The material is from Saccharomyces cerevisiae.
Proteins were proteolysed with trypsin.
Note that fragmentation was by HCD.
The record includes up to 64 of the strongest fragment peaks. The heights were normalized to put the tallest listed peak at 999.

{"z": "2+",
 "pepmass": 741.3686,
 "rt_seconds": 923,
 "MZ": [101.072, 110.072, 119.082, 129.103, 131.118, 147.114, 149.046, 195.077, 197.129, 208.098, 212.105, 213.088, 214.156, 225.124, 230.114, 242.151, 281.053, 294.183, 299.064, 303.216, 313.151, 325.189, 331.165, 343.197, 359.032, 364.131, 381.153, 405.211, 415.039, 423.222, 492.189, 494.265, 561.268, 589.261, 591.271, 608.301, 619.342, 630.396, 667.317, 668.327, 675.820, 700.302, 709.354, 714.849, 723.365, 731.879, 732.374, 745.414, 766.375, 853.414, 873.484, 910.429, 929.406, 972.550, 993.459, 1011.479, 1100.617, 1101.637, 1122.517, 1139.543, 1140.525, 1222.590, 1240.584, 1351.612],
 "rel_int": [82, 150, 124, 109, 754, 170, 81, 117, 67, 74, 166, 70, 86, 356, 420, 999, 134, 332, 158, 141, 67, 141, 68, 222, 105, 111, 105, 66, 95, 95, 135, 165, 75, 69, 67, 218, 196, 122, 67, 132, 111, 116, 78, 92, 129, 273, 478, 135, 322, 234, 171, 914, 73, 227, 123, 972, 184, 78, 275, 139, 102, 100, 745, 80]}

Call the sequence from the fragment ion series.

Charge 2+ and m/z 741.3686 put the neutral mass of the precursor at 1480.723 Da.

y series, read from the C-terminus, starting from water plus a proton (19.018):
y1 147.114: +128.096 = K
y2 294.183: +147.069 = F
y3 423.222: +129.039 = E
y4 494.265: +71.043 = A
y5 608.301: +114.036 = N
y6 709.354: +101.053 = T
y7 766.375: +57.021 = G
y8 853.414: +87.039 = S
y9 910.429: +57.015 = G
y10 1011.479: +101.050 = T
y11 1139.543: +128.064 = Q
y12 1240.584: +101.041 = T
How far from the last y ion to MH+? 241.15 = a gap that may be L/I + Q (this step gives no order)

With a proton (1.007) as the starting point, the b ladder from the N-terminus reads:
b2 242.151: +241.144 = a gap that may be L/I + Q (this step gives no order)
b3 343.197: +101.046 = T

Reading, N- to C-terminus: [241.144]TQTGSGTNAEFK (unresolved stretches are given as masses).

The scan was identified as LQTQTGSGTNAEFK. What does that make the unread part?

241.144 Da is LQ, whose residues add up to 241.143.
The whole peptide comes to 1480.716 Da, against 1480.723 measured.

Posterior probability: 0.99
Matched peaks:
| m/z | ion |
|---|---|
| 147.114 | y(1) |
| 294.183 | y(2) |
| 423.222 | y(3) |
| 494.265 | y(4) |
| 608.301 | y(5) |
| 709.354 | y(6) |
| 766.375 | y(7) |
| 853.414 | y(8) |
| 910.429 | y(9) |
| 1011.479 | y(10) |
| 1139.543 | y(11) |
| 1240.584 | y(12) |
| 242.151 | b(2) |
| 343.197 | b(3) |
| 129.103 | y(1)-H2O |
| 405.211 | y(3)-H2O |
| 591.271 | y(5)-NH3 |
| 993.459 | y(10)-H2O |
| 1122.517 | y(11)-NH3 |
| 561.268 | y(11)-H2O 2+ |
| 1222.590 | y(12)-H2O |
| 1351.612 | y(13)-NH3 |
| 675.820 | y(13)-H2O 2+ |
| 225.124 | b(2)-NH3 |
| 325.189 | b(3)-H2O |
| 214.156 | a(2) |
| 732.374 | p-H2O 2+ |
| 212.105 | internal QT-H2O |
| 230.114 | internal QT |
| 101.072 | Q immonium |